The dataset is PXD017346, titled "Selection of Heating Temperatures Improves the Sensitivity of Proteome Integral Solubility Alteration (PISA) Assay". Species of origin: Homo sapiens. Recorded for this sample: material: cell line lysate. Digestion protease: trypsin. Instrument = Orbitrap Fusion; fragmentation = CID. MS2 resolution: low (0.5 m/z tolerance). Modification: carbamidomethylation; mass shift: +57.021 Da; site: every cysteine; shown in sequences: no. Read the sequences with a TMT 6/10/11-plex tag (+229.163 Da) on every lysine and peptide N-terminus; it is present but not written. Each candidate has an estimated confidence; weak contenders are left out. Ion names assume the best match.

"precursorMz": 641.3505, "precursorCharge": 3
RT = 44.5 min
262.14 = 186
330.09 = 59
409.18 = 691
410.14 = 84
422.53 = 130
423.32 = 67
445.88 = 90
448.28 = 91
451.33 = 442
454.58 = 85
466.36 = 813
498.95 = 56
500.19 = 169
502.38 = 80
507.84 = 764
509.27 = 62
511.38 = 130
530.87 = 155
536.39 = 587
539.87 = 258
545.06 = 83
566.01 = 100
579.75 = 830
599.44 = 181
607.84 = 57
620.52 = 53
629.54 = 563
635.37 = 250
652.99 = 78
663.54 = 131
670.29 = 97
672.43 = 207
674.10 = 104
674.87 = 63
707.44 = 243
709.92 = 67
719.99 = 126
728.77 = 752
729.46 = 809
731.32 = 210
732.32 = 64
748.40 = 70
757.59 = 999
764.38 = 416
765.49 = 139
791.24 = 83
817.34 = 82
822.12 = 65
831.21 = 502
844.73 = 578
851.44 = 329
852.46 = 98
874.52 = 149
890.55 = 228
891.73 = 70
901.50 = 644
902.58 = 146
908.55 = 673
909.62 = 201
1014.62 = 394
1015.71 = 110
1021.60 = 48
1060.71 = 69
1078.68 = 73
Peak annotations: 262.14 is y2, 409.18 is y3, 466.36 is y4, 707.44 is y6, 764.38 is y7, 851.44 is y8, 908.55 is y9, 454.58 is y9++, 1021.60 is y10, 511.38 is y10++, 1078.68 is y11, 539.87 is y11++, 731.32 is b5, 844.73 is b6, 901.50 is b7, 1014.62 is b8, 507.84 is b8++, 536.39 is b9++, 579.75 is b10++, 672.43 is b12++, 728.77 is b13++, 757.59 is b14++, 831.21 is b15++, 874.52 is b16++, 448.28 is y4-H2O, 445.88 is y9-H2O++, 502.38 is y10-H2O++, 530.87 is y11-H2O++, 498.95 is b8-H2O++, 599.44 is b11-H2O++, 663.54 is b12-H2O++, 719.99 is b13-H2O++, 748.40 is b14-H2O++, 822.12 is b15-H2O++, 635.37 is precursor-H2O+++, 410.14 is y3 13C, 732.32 is b5 13C, 765.49 is y7 13C, 852.46 is y8 13C, 902.58 is b7 13C, 909.62 is y9 13C, 1015.71 is b8 13C
Proposed peptides:
1) MALEGIGIGSGQLGFSR [confident]
Mods: only the fixed ones | Formula: C81[13C]4H141N22[15N]O25S | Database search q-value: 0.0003 | Precursor neutral mass: 1921.030 Da | Stretches of unproven order: M1-G5